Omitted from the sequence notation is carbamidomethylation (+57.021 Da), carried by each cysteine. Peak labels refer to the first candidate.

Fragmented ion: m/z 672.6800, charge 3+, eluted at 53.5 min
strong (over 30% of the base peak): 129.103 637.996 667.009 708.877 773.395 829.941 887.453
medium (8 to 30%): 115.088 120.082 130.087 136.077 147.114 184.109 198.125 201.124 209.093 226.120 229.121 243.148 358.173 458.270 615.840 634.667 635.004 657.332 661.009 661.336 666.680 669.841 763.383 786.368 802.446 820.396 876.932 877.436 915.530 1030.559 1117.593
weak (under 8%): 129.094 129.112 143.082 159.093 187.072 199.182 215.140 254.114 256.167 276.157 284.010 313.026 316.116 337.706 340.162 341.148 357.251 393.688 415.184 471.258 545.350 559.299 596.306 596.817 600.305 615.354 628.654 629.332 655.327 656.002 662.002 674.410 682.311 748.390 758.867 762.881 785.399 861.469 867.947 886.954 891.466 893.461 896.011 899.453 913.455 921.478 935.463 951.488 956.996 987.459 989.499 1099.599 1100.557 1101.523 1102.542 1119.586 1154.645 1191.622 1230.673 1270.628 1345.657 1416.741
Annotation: y1 +K = 147.114, y2 +E = 276.157, y4 +RL = 545.350, y6 +EQ = 802.446, y7 +L = 915.530, y7(2+) = 458.270, y8 +D = 1030.559, y9 +S = 1117.593, y9(2+) = 559.299, y10 +L = 1230.673, y10(2+) = 615.840, y12 +GQ[Deamidated] = 1416.741, y12(2+) = 708.877, y13(2+) +E = 773.395, y14(2+) +L = 829.941, y15(2+) +D = 887.453, y16(2+) +K = 951.488, y16(3+) = 634.667, b2 +NK = 243.148, b3 +D = 358.173, b4 +L = 471.258, b5 +E = 600.305, b6 +G = 657.332, b7 +Q[Deamidated] = 786.368, b7(2+) = 393.688, b8 +L = 899.453, b10 +SD = 1101.523, b16(2+) = 935.463, y1-18 = 129.103, y1-17 = 130.087, y9-17 = 1100.557, b2-17 = 226.120, b3-18 = 340.162, b3-17 = 341.148, a6 = 629.332, prec-18(3+) = 666.680, prec-17(3+) = 667.009, internal EG = 187.072, internal LS = 201.124, internal DL = 229.121, internal EGQ[Deamidated] = 316.116, internal DLEG = 415.184, y16(3+) isotope = 635.004
ID: NKDLEGQ[Deamidated]LSDLEQRLEK [90%]
Precursor error: +0.5 ppm | Backbone bonds with an ion: 14 of 16 | From protein: Homer protein homolog 1 (HOMER1, Q86YM7) | Organism: Homo sapiens

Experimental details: The material is from Homo sapiens. Peptides were generated by digestion with trypsin. Precursor fragmentation: HCD.